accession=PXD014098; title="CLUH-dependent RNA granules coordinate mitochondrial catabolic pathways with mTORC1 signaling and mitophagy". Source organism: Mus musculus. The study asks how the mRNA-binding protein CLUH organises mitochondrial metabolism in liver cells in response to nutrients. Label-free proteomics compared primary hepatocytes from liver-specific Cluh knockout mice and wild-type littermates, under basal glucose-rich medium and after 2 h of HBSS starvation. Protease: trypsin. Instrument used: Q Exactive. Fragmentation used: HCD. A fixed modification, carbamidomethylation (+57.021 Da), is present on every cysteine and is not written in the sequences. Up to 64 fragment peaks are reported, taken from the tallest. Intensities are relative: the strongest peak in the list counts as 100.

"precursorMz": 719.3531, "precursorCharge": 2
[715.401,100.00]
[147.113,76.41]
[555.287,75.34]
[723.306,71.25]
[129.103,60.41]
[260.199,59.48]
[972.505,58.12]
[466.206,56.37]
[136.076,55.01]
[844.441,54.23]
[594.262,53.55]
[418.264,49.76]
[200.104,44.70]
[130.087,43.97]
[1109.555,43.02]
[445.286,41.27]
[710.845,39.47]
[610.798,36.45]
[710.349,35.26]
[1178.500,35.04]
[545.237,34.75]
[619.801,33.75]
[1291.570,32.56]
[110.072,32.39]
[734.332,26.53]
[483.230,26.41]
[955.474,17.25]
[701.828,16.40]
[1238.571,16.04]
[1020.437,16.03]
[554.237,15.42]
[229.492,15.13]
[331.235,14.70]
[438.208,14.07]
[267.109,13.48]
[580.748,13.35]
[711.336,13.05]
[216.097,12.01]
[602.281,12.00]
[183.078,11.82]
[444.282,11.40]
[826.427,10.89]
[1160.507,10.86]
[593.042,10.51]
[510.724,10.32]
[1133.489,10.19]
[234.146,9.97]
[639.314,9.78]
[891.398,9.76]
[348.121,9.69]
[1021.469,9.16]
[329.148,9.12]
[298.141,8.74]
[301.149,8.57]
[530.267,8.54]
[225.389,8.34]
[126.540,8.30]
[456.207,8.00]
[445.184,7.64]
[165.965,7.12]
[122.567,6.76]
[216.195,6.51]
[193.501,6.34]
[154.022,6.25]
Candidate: AQEHQEPAESALK, probability 99%
Modifications: none | Molecular formula: C60H96N18O23 | Precursor error: +1.4 ppm | Intensity explained: 78% | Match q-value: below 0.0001 | Source protein: Ubiquinone biosynthesis O-methyltransferase, mitochondrial (Coq3, Q8BMS4) | Protein positions: 336-348 | Organism: Mus musculus | Neutral mass: 1436.692 Da
Identified fragments: 147.113 [y1]; 260.199 [y2]; 331.235 [y3]; 418.264 [y4]; 715.401 [y7]; 844.441 [y8]; 972.505 [y9]; 1109.555 [y10]; 555.287 [y10++]; 619.801 [y11++]; 200.104 [b2]; 329.148 [b3]; 466.206 [b4]; 594.262 [b5]; 723.306 [b6]; 891.398 [b8]; 1020.437 [b9]; 510.724 [b9++]; 554.237 [b10++]; 1178.500 [b11]; 1291.570 [b12]; 129.103 [y1-H2O]; 130.087 [y1-NH3]; 826.427 [y8-H2O]; 955.474 [y9-NH3]; 610.798 [y11-H2O++]; 183.078 [b2-NH3]; 545.237 [b10-H2O++]; 1160.507 [b11-H2O]; 580.748 [b11-H2O++]; 301.149 [a3]; 438.208 [a4]; 710.349 [parent-H2O++]; 710.845 [parent-NH3++]; 267.109 [int EH]; 298.141 [int EPA]; 456.207 [int PAESA]; 110.072 [imm H]